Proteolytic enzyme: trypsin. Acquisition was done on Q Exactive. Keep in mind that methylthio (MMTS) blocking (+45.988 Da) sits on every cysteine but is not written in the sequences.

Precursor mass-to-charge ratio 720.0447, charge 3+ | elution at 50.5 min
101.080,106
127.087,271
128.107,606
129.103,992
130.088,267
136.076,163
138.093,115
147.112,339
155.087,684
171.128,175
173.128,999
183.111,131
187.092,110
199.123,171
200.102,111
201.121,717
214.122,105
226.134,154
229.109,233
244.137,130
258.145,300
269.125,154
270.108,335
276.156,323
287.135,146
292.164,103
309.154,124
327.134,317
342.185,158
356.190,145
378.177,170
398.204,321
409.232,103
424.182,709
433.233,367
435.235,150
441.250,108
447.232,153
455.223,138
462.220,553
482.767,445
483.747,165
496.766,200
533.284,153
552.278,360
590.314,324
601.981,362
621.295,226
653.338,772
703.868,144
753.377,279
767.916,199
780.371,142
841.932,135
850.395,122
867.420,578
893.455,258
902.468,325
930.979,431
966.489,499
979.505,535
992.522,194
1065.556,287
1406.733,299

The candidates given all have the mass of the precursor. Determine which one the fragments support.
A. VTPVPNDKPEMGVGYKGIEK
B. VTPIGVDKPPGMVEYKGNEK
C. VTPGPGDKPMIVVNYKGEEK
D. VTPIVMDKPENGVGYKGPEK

Candidate C.

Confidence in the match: near certain, 99%
Identified fragments: 129.103 y1-H2O | 130.088 y1-NH3 | 136.076 imm Y | 147.112 y1 | 173.128 a2 | 183.111 b2-H2O | 201.121 b2 | 258.145 y2-H2O | 270.108 int(PGD) | 276.156 y2 | 292.164 int(YK) | 309.154 int(PGPG) | 342.185 int(PMI) | 398.204 int(PGDK) | 424.182 int(PGPGD) | 441.250 int(PMIV) | 462.220 y4 | 483.747 y8++ | 533.284 y9++ | 552.278 int(PGPGDK) | 590.314 y5 | 653.338 y18+++ | 703.868 y12++ | 753.377 y6 | 767.916 y13++ | 850.395 y7-NH3 | 867.420 y7 | 893.455 y16-H2O++ | 902.468 y16++ | 930.979 y17++ | 966.489 y8 | 979.505 y18++ | 1065.556 y9 | 1406.733 y12